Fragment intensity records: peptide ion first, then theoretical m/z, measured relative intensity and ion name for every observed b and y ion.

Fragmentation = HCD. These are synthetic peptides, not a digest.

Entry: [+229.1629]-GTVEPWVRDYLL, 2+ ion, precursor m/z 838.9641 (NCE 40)
245.186 = 5 <y2>; 287.192 = 15 <b1>
388.239 = 36 <b2>; 487.308 = 32 <b3>
523.276 = 2 <y4>; 577.830 = 6 <b8++>
616.350 = 100 <b4>; 635.343 = 27 <b9++>
679.377 = 6 <y5>; 713.403 = 15 <b5>
716.875 = 5 <b10++>; 773.417 = 3 <b11++>
778.446 = 4 <y6>; 899.482 = 24 <b6>
964.525 = 3 <y7>; 998.551 = 6 <b7>
1061.578 = 41 <y8>; 1190.620 = 4 <y9>
1289.689 = 4 <y10>; 1390.737 = 4 <y11>

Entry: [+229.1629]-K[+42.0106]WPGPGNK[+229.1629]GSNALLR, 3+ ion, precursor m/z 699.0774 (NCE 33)
175.119 = 27 <y1>; 288.203 = 2 <y2>
293.681 = 2 <b2++>; 342.208 = 1 <b3++>
370.718 = 1 <b4++>; 400.276 = 52 <b1>
401.287 = 9 <y3>; 472.324 = 2 <y4>
544.343 = 2 <y8++>; 586.367 = 39 <y5>
601.364 = 2 <y9++>; 673.399 = 2 <y6>
678.401 = 20 <y11++>; 683.408 = 11 <b3>
706.912 = 9 <y12++>; 711.917 = 3 <b9++>
730.421 = 7 <y7>; 740.429 = 7 <b4>
755.439 = 100 <y13++>; 812.454 = 5 <b11++>
847.973 = 17 <b12++>; 848.478 = 47 <y14++>
904.515 = 14 <b13++>; 961.057 = 12 <b14++>
1509.858 = 2 <b10>

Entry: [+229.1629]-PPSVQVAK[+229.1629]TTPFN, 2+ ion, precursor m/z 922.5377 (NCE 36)
133.061 = 4 <y1>; 280.129 = 9 <y2>
327.223 = 9 <b1>; 377.182 = 26 <y3>
478.230 = 4 <y4>; 511.308 = 25 <b3>
610.376 = 28 <b4>; 633.403 = 54 <b8++>
683.927 = 65 <b9++>; 734.450 = 100 <b10++>
738.435 = 39 <b5>; 782.977 = 6 <b11++>
837.503 = 26 <b6>; 856.511 = 26 <b12++>
908.540 = 24 <b7>; 936.535 = 9 <y6>
1007.572 = 12 <y7>; 1106.641 = 5 <y8>
1234.699 = 6 <y9>; 1265.798 = 7 <b8>

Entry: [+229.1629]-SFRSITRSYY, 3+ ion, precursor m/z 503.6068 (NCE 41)
182.081 = 74 <y1>; 310.690 = 53 <b3++>
317.202 = 88 <b1>; 345.145 = 14 <y2>
354.206 = 33 <b4++>; 410.748 = 26 <b5++>
461.271 = 35 <b6++>; 464.271 = 74 <b2>
523.275 = 5 <y8++>; 539.322 = 9 <b7++>
588.278 = 19 <y4>; 596.809 = 20 <y9++>
620.372 = 6 <b3>; 689.325 = 100 <y5>
802.409 = 39 <y6>; 889.441 = 89 <y7>
921.536 = 14 <b6>

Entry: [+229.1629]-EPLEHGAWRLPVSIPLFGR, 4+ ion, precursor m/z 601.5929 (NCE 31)
175.119 = 3 <y1>; 232.140 = 2 <y2>
295.176 = 52 <y5++>; 351.719 = 1 <y6++>
359.213 = 14 <b1>; 379.209 = 14 <y3>
418.229 = 23 <b5++>; 435.902 = 5 <b9+++>
446.740 = 11 <b6++>; 456.266 = 5 <b2>
473.596 = 5 <b10+++>; 482.258 = 7 <b7++>
492.293 = 12 <y4>; 493.295 = 3 <y9++>
505.947 = 7 <b11+++>; 538.970 = 13 <b12+++>
567.981 = 36 <b13+++>; 569.326 = 41 <y15+++>
589.346 = 100 <y5>; 605.675 = 10 <b14+++>
612.341 = 2 <y16+++>; 627.888 = 1 <y11++>
638.026 = 1 <b15+++>; 653.349 = 4 <b9++>
675.721 = 1 <b16+++>; 682.386 = 5 <y18+++>
698.392 = 45 <b4>; 702.430 = 4 <y6>
709.891 = 4 <b10++>; 720.927 = 9 <y12++>
756.446 = 11 <y13++>; 784.957 = 71 <y14++>
789.462 = 9 <y7>; 807.951 = 8 <b12++>
835.451 = 1 <b5>; 851.467 = 54 <b13++>
853.486 = 16 <y15++>; 908.009 = 27 <b14++>
918.007 = 3 <y16++>; 985.583 = 4 <y9>
1098.667 = 1 <y10>

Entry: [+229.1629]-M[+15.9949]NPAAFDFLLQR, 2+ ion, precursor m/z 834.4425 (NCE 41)
175.119 = 51 <y1>; 303.178 = 11 <y2>
377.206 = 12 <b1>; 416.262 = 9 <y3>
491.249 = 10 <b2>; 529.346 = 7 <y4>
676.414 = 100 <y5>; 730.376 = 6 <b5>
791.441 = 8 <y6>; 877.444 = 1 <b6>
938.509 = 7 <y7>; 992.471 = 8 <b7>
1009.547 = 11 <y8>; 1080.584 = 7 <y9>
1139.539 = 2 <b8>; 1177.636 = 29 <y10>
1291.679 = 11 <y11>

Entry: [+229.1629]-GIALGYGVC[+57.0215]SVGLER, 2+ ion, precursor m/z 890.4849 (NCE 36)
175.119 = 69 <y1>; 287.192 = 82 <b1>
304.162 = 7 <y2>; 400.276 = 83 <b2>
417.246 = 4 <y3>; 471.313 = 100 <b3>
474.267 = 16 <y4>; 573.336 = 8 <y5>
584.397 = 40 <b4>; 641.418 = 33 <b5>
660.367 = 9 <y6>; 804.482 = 16 <b6>
820.398 = 7 <y7>; 861.503 = 29 <b7>
919.467 = 3 <y8>; 960.572 = 15 <b8>
976.488 = 15 <y9>; 1120.602 = 6 <b9>
1139.551 = 8 <y10>; 1196.573 = 26 <y11>
1207.634 = 6 <b10>; 1306.703 = 2 <b11>
1309.657 = 10 <y12>; 1363.724 = 3 <b12>
1380.694 = 11 <y13>; 1493.778 = 1 <y14>

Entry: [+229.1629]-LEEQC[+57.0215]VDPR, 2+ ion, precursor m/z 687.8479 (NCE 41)
175.119 = 36 <y1>; 272.172 = 100 <y2>
343.254 = 9 <b1>; 472.297 = 11 <b2>
601.339 = 11 <b3>; 729.398 = 8 <b4>
774.356 = 1 <y6>; 889.429 = 7 <b5>
903.399 = 1 <y7>; 988.497 = 2 <b6>
1032.442 = 1 <y8>; 1103.524 = 11 <b7>

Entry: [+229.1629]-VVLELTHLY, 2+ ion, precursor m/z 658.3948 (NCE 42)
182.081 = 2 <y1>; 295.165 = 3 <y2>
329.239 = 28 <b1>; 428.307 = 39 <b2>
432.224 = 5 <y3>; 511.316 = 4 <b7++>
541.391 = 36 <b3>; 670.434 = 100 <b4>
783.518 = 49 <b5>; 884.565 = 33 <b6>